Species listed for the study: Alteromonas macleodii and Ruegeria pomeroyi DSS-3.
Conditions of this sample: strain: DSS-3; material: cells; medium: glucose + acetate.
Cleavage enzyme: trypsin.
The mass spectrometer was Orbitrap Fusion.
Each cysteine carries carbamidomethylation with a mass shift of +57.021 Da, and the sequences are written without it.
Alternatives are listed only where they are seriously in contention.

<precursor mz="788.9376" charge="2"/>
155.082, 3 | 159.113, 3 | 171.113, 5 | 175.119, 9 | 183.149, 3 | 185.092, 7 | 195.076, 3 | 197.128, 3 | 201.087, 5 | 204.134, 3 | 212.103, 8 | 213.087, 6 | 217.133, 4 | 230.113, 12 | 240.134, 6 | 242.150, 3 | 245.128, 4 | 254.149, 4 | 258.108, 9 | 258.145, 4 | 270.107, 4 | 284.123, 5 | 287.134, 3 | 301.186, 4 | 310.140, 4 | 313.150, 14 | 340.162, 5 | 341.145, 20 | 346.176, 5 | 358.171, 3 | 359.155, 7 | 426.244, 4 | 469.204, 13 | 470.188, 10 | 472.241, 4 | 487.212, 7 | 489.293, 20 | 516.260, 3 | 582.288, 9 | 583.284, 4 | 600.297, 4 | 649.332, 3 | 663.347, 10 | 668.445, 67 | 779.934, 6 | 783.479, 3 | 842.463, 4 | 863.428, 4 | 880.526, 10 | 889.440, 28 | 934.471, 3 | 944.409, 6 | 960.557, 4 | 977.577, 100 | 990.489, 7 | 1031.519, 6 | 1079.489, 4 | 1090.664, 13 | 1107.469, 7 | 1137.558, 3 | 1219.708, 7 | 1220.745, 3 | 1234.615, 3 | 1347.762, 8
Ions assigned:
  175.119 y1
  668.445 y6
  783.479 y7
  880.526 y8
  977.577 y9
  489.293 y9²⁺
  1090.664 y10
  1219.708 y11
  1347.762 y13
  230.113 b2
  287.134 b3
  358.171 b4
  487.212 b5
  600.297 b6
  960.557 y9-NH3
  212.103 b2-H2O
  213.087 b2-NH3
  270.107 b3-NH3
  340.162 b4-H2O
  341.145 b4-NH3
  469.204 b5-H2O
  470.188 b5-NH3
  582.288 b6-H2O
  779.934 prec-H2O²⁺
  171.113 internal VA
  201.087 internal AE
  258.108 internal GAE
  310.140 internal PPD
  359.155 internal TGAE
Putative peptide: QTGAELPPDPILVAR
Certainty: 99%
Modifications: none; Theoretical neutral mass: 1575.8621 Da; Precursor mass error: -0.9 ppm; Neutral mass: 1575.861 Da; Order taken from the database: Q1-T2, P10-A14
Likely also present: GAIYHTEDGYINPADVTQAMAK, 3+, precursor 789.04. Ions: b3 242.150, y6 649.332, y8 863.428, y9 934.471, b9 944.409, y10 1031.519, b10 1107.469